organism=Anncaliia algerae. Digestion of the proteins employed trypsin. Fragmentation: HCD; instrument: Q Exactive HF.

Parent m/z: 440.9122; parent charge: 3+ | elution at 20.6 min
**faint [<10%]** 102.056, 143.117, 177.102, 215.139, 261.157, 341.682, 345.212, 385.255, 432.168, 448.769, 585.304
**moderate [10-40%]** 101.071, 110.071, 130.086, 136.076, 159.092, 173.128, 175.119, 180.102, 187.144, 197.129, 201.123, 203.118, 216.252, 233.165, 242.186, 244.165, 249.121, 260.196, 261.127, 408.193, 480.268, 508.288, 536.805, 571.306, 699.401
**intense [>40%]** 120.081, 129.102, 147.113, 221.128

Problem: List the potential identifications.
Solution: TFIM[Oxidation]LKPETPK 99%

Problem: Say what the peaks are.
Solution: imm(E) at 102.06 | imm(F) at 120.08 | y1-H2O at 129.10 | y1-NH3 at 130.09 | y1 at 147.11 | a2 at 221.13 | internal FI-CO at 233.17 | internal LK at 242.19 | y2 at 244.17 | b2 at 249.12 | internal IM[Oxidation] at 261.13 | internal FI at 261.16 | y3 at 345.21 | internal FIM[Oxidation] at 408.19 | y8++ at 480.27 | y9++ at 536.81 | y5 at 571.31 | y6 at 699.40